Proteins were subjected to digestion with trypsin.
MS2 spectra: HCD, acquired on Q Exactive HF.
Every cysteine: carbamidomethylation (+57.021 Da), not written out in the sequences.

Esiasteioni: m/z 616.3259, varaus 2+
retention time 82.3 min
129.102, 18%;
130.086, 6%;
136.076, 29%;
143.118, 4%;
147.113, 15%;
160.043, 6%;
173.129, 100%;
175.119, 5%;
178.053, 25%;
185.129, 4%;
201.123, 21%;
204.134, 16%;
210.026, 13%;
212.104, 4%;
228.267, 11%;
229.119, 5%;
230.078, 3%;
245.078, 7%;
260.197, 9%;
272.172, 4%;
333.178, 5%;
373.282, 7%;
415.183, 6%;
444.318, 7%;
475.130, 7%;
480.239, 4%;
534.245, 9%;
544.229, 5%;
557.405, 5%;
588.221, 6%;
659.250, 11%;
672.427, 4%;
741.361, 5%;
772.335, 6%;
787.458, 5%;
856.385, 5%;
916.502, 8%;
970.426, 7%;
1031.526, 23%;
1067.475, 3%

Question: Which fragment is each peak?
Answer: y1 at 147.113 | y2 at 260.197 | y3 at 373.282 | y4 at 444.318 | y5 at 557.405 | y6 at 672.427 | y7 at 787.458 | y8 at 916.502 | y9 at 1031.526 | b2 at 201.123 | y1-H2O at 129.102 | y1-NH3 at 130.086 | a2 at 173.129 | int IA at 185.129 | int LD at 229.119 | int DE at 245.078 | int DDIA at 415.183 | int DEDD at 475.130

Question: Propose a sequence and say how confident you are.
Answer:
1. SLDEDDIALLK	0.99

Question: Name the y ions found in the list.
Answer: y1, y2, y3, y4, y5, y6, y7, y8 and y9.

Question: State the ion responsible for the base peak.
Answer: The ion observed at m/z 173.129 is a2. It represents the first 2 residues (SL), charge 1+, minus CO.